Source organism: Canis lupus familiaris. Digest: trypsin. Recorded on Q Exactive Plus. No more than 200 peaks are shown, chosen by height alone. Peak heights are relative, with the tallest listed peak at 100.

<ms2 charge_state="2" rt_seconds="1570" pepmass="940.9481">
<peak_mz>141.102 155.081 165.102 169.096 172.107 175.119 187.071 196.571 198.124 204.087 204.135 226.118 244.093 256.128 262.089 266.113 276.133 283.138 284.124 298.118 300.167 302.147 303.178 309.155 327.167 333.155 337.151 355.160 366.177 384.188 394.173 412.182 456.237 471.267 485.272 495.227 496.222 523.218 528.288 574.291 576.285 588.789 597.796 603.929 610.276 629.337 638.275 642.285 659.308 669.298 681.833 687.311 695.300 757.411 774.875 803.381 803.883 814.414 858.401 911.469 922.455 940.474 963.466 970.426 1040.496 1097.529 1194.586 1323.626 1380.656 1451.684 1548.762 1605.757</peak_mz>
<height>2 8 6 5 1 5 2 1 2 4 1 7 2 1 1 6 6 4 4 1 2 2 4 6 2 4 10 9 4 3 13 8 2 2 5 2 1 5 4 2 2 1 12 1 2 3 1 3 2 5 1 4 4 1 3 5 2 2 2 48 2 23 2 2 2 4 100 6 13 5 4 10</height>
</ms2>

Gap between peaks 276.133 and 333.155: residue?
The spacing of 57.022 matches glycine (G), whose residue mass is 57.021.

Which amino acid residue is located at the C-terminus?
Arginine (R).

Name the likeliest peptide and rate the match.
FQGPAGEPGEPGQTGPAGAR
Conf.: 99%

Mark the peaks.
175.119 y1 | 303.178 y3 | 471.267 y5 | 528.288 y6 | 629.337 y7 | 814.414 y9 | 911.469 y10 | 456.237 y10^2+ | 1097.529 y12 | 1194.586 y13 | 597.796 y13^2+ | 1323.626 y14 | 1380.656 y15 | 1451.684 y16 | 774.875 y17^2+ | 1605.757 y18 | 803.381 y18^2+ | 276.133 b2 | 333.155 b3 | 687.311 b7 | 970.426 b10 | 588.789 y13-18^2+ | 858.401 y19-18^2+ | 669.298 b7-18 | 141.102 internal PA-28 | 155.081 internal GP | 169.096 internal PA | 187.071 internal GE | 226.118 internal GPA | 256.128 internal TGP | 266.113 internal GEP-18 | 283.138 internal QGP | 284.124 internal GEP | 327.167 internal TGPA | 355.160 internal PAGE | 384.188 internal PGQT | 412.182 internal EPGQ | 803.883 y18^2+ isotope